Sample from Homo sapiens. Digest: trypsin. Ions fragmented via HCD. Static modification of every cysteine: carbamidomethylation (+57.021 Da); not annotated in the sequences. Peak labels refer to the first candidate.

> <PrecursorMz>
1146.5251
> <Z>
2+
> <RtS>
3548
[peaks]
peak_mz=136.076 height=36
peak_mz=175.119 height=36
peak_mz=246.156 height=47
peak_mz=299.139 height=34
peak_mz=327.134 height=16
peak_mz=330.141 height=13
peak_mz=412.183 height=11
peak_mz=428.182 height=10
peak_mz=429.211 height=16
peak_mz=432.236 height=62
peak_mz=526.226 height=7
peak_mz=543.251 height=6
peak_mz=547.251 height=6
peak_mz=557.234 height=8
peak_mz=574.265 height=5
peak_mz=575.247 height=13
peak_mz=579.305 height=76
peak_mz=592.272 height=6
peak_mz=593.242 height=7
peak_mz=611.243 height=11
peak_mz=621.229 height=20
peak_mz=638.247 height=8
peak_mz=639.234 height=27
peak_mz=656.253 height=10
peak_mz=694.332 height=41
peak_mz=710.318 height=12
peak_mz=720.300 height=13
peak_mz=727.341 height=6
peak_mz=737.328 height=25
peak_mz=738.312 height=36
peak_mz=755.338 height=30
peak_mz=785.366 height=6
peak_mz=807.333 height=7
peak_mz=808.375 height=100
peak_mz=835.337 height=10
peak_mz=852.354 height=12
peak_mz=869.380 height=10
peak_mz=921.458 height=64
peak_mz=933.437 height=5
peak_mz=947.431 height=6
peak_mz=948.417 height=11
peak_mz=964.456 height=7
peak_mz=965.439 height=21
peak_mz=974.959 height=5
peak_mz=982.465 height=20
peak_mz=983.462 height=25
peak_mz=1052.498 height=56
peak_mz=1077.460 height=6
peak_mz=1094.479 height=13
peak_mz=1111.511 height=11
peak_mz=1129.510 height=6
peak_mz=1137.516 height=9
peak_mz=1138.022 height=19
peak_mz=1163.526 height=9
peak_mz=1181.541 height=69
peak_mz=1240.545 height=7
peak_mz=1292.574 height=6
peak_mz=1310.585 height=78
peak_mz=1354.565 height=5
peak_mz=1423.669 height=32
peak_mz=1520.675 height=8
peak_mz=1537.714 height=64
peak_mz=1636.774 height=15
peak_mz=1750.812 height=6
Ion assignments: y6 = 808.375, y10 = 1310.585, y4 = 579.305, y9 = 1181.541, y7 = 921.458, y12 = 1537.714, y3 = 432.236, y8 = 1052.498, y2 = 246.156, y5 = 694.332, y1 = 175.119, b7-NH3 = 738.312, immonium Y = 136.076, a2 = 299.139, y11 = 1423.669, b7 = 755.338, y17^2+ = 983.462, b7-H2O = 737.328, b9-NH3 = 965.439, b9 = 982.465, precursor-NH3^2+ = 1138.022, b2 = 327.134, y13 = 1636.774, internal TGGN = 330.141, b10-NH3 = 1094.479, b8-NH3 = 852.354, b10 = 1111.511, b3 = 428.182, b8 = 869.380, y9-H2O = 1163.526, precursor-H2O^2+ = 1137.516, y12-NH3 = 1520.675, b11 = 1240.545, b9-H2O = 964.456, y10-H2O = 1292.574, y14 = 1750.812, a7 = 727.341, b12-NH3 = 1354.565
Ranking:
- YYTGGNVNLEEMLNDFWAR: 99%
Monoisotopic mass: 2291.0317 Da | Share of listed intensity explained: 82% | Backbone bonds with an ion: 16 of 18 | Protein's organism: Homo sapiens | Precursor neutral mass: 2291.036 Da | Order taken from the database: none